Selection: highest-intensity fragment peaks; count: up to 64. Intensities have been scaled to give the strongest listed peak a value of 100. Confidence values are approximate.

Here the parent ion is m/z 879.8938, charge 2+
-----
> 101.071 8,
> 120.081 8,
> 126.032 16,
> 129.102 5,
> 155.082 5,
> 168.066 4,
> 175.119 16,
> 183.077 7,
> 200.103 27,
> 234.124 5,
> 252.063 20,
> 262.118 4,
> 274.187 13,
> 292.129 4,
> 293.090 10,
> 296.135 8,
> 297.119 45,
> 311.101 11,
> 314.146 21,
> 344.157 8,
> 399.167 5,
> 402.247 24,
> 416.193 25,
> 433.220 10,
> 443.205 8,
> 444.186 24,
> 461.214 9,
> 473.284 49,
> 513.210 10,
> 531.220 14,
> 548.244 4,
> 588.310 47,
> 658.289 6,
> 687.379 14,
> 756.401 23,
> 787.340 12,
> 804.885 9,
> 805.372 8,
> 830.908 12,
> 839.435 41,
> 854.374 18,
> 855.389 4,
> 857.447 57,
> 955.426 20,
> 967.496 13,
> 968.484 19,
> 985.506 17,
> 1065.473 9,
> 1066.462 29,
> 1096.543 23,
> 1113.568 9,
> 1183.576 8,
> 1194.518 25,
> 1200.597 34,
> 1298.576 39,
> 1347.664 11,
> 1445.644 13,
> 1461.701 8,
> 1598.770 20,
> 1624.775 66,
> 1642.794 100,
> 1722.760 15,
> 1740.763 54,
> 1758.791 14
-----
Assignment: QANFSQQTS[Phospho]VDAGAVR - almost certain
Modified residues: phosphorylation on S9; Formula: C69H112N23O29P; Monoisotopic mass: 1757.7734 Da; Mass error: -0.2 ppm; Intensity explained: 60%; Bonds covered: 12 of 15; From protein: EF-hand domain-containing protein (A0A913WUP8); Residues: 175-190; Species: Exaiptasia diaphana; Stretches of unproven order: Q1-A2, G13-A14
Ion assignments: y1 at 175.12; y2 at 274.19; y4 at 402.25; y5 at 473.28; y6 at 588.31; y7 at 687.38; y8 at 854.37; y9 at 955.43; y12 at 1298.58; y13 at 1445.64; b2 at 200.10; b3 at 314.15; b4 at 461.21; b5 at 548.24; y8-H3PO4 at 756.40; y9-H3PO4 at 857.45; y10-H3PO4 at 985.51; y10-H2O at 1065.47; y10-NH3 at 1066.46; y11-H3PO4 at 1113.57; y11-NH3 at 1194.52; y12-H3PO4 at 1200.60; y13-H3PO4 at 1347.66; y14-H3PO4 at 1461.70; b2-NH3 at 183.08; b3-H2O at 296.14; b3-NH3 at 297.12; b4-H2O at 443.21; b4-NH3 at 444.19; b5-NH3 at 531.22; b6-H2O at 658.29; b7-NH3 at 787.34; a1 at 101.07; a4 at 433.22; prec-H3PO4 2+ at 830.91; prec at 1758.79; internal NF-CO at 234.12; internal NF at 262.12; internal SQQ at 344.16; imm(F) at 120.08

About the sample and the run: Organism: Exaiptasia diaphana. Urea lysis, FASP trypsin/Lys-C digestion, high pH reversed-phase fractionation, TiO2 phosphopeptide enrichment, nanoLC on C18 with Q Exactive HF (DDA) or Orbitrap Fusion Lumos (DIA). Sample details: material: whole anemones; extract: TiO2 phosphopeptide enrichment after high pH fractionation. For digestion, trypsin was used. The software merged each recognised isotope cluster into one peak at charge 1.